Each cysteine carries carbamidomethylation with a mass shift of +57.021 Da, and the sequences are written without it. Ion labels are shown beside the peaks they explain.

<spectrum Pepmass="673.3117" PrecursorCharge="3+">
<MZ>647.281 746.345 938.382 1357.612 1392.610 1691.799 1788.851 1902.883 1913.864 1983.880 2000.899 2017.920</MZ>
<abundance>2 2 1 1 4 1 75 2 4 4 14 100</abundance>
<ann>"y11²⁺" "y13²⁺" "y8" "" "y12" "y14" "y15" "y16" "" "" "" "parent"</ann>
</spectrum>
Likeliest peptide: DNPK[Lactyl]VVHAFDM[Oxidation]EDLGDK
Match confidence: about even
Precursor neutral mass: 2016.913 Da

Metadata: Taxonomy: Mus musculus. Sample conditions: material: kidney. enzyme=trypsin. Instrument for these spectra: timsTOF Pro. Where isotope peaks gave a fragment's charge, it was converted to its singly charged m/z.